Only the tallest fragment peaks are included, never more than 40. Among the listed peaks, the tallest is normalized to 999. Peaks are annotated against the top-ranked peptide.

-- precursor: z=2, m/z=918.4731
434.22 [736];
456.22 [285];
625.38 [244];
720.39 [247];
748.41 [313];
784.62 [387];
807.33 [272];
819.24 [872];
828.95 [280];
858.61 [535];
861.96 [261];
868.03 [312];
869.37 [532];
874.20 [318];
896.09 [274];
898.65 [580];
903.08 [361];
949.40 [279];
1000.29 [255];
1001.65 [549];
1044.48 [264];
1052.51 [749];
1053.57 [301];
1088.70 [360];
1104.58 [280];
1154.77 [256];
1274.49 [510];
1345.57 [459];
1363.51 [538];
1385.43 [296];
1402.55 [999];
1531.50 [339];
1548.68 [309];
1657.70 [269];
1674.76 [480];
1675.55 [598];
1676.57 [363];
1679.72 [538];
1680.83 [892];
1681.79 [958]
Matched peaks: 784.62 [y7]; 1001.65 [y9]; 1088.70 [y10]; 1274.49 [y11]; 1402.55 [y12]; 434.22 [b1]; 748.41 [b3]; 949.40 [b5]; 1052.51 [b6]; 1363.51 [b9]; 1548.68 [b11]; 456.22 [y4-NH3]; 1345.57 [b9-H2O]; 720.39 [a3]; 807.33 [a4]; 1053.57 [b6 isotope]
First choice: [TMTpro]-EQWSNCPTIGQIR
How sure: 99%
PTMs: a TMTpro tag on the N-terminus; Elemental formula: C73[13C]7H127N21[15N]2O24S; Theoretical neutral mass: 1834.9321 Da; Error: -0.2 ppm; Bonds covered: 8 of 12; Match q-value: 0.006; Organism: Mus musculus; Observed mass: 1834.932 Da; Order not fixed by the main ion series: P7-I9, G10-Q11, I12-R13

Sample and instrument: Source species: Mus musculus. Experimental condition: material: liver; mixed channels: liver from 8 mouse strains (129S1/SvImJ, A/J, C57BL/6J, CAST/EiJ, NOD/ShiLtJ, NZO/HlLtJ, PWK/PhJ, WSB/EiJ). Peptides were produced with trypsin as the protease. Which instrument and fragmentation? Orbitrap Eclipse and CID. Fragment tolerance: 0.5 m/z.